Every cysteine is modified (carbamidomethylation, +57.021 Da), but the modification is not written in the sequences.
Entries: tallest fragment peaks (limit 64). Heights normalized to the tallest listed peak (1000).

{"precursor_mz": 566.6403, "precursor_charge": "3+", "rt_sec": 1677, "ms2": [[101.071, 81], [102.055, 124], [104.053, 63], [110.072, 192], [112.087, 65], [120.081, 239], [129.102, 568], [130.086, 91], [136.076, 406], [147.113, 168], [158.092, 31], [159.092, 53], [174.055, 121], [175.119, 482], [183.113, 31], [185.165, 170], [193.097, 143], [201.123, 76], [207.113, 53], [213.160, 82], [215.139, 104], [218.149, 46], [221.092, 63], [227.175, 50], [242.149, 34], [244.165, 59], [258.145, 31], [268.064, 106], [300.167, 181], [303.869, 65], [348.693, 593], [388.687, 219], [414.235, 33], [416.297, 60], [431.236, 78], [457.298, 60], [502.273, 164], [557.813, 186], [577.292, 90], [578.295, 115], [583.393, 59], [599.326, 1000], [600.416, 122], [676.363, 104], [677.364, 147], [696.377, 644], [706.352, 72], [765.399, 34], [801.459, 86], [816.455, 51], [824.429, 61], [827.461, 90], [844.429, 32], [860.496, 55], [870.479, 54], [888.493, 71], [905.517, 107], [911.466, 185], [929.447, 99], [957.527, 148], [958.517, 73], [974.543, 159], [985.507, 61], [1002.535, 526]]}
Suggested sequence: IVRITW(+31.99)SNPPAQGAR (good, 90%)
Elemental formula: C74H120N24O22 | Matched intensity: 50% | Cleavages seen: 9 of 14 | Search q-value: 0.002 | From protein: Aspartate aminotransferase, cytoplasmic (GOT1, P17174) | Measured neutral mass: 1696.899 Da | Order not fixed by the main ion series: I1-V2, R3-T5, Q12-A14
Peak identities:
175.119	y1
431.236	y4
502.273	y5
599.326	y6
300.167	y6++
696.377	y7
348.693	y7++
213.160	b2
583.393	b5
801.459	b6
888.493	b7
1002.535	b8
158.092	y1-NH3
870.479	b7-H2O
985.507	b8-NH3
185.165	a2
860.496	a7
974.543	a8
215.139	int(IT)
101.071	imm(Q)
112.087	imm(R-NH3)
159.092	imm(W)

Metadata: The biological source of the sample is Homo sapiens. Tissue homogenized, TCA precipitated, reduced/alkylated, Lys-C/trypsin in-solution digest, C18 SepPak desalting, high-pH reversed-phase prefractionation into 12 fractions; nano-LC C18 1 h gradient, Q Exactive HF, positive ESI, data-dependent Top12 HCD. Sample details: material: right atrium biopsy; clinical group: mitral valve regurgitation; fraction: 6. Protease used: trypsin. MS2 fragmentation method: HCD.